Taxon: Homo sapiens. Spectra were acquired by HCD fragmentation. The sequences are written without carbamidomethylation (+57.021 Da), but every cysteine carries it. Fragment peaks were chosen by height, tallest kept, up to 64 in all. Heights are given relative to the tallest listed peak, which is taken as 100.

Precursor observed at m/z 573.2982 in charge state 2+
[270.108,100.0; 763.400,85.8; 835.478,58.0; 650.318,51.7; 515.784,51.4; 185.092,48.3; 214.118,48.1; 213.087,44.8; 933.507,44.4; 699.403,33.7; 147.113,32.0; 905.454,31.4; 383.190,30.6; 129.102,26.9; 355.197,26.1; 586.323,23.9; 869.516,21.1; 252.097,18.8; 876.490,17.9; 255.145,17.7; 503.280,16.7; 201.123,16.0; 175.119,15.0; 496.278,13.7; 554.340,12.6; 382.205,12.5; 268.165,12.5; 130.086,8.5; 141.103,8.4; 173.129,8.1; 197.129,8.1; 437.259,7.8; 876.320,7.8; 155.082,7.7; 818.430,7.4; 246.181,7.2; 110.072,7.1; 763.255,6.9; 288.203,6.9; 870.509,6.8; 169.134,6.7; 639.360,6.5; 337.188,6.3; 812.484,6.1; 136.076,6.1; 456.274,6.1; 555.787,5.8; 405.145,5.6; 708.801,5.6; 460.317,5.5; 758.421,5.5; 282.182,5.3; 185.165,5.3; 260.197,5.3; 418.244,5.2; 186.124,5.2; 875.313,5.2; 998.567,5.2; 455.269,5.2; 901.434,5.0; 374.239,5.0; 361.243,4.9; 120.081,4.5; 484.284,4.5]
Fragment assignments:
  147.113 y1 +K
  246.181 y2 +V
  374.239 y3 +Q
  503.280 y4 +E
  650.318 y5 +M[Oxidation]
  763.400 y6 +I
  382.205 y6²⁺
  876.490 y7 +L
  933.507 y8 +G
  515.784 y9²⁺ +P
  213.087 b2 +DP
  270.108 b3 +G
  383.190 b4 +L
  496.278 b5 +I
  129.102 y1-H2O
  130.086 y1-NH3
  586.323 y5-CH4SO
  699.403 y6-CH4SO
  812.484 y7-CH4SO
  252.097 b3-H2O
  185.092 a2
  355.197 a4
  155.082 int(PG)
  268.165 int(PGL)
  405.145 int(M[Oxidation]EQ)
Call: DPGLIM[Oxidation]EQVK
Conf.: very strong
PTMs: oxidation on M6
Molecular formula: C49H84N12O17S
Matched intensity: 64%
Bond coverage: 9 of 9
Organism: Homo sapiens
Residues whose order the peaks leave open: none